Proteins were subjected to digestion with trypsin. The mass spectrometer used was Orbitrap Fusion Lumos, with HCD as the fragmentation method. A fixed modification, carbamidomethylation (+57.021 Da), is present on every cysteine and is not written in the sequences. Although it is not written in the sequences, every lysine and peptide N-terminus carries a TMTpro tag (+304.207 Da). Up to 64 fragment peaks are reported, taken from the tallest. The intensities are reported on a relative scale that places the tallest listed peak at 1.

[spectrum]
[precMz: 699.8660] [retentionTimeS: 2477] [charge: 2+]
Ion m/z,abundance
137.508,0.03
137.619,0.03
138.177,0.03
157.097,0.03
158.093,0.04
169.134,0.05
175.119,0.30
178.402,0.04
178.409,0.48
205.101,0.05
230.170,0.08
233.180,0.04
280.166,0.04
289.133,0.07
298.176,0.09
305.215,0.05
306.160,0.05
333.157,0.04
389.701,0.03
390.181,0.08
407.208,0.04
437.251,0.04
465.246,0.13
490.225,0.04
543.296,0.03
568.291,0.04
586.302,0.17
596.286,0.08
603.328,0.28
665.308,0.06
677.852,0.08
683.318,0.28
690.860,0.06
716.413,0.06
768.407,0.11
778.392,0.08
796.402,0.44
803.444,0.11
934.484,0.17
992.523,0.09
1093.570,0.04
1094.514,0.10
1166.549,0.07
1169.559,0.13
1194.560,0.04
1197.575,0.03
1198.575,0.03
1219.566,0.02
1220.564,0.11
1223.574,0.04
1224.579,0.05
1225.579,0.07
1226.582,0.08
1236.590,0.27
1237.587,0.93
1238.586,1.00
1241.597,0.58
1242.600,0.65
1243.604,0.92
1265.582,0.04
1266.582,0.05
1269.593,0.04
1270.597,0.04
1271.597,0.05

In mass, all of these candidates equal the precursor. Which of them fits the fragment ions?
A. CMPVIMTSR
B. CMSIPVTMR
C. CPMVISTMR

B, CMSIPVTMR.

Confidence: secure
Annotation:
  158.093 y1-NH3+
  175.119 y1+
  280.166 internal SIP-H2O
  289.133 y2-NH3+
  298.176 internal SIP
  305.215 whole tag
  306.160 y2+
  390.181 y3-NH3+
  407.208 y3+
  437.251 a1+
  465.246 b1+
  568.291 a2+
  586.302 y5-NH3+
  596.286 b2+
  603.328 y5+
  665.308 b3-H2O+
  683.318 b3+
  690.860 prec-H2O++
  716.413 y6+
  768.407 a4+
  778.392 b4-H2O+
  796.402 b4+
  803.444 y7+
  934.484 y8+
  992.523 b6+
  1093.570 b7+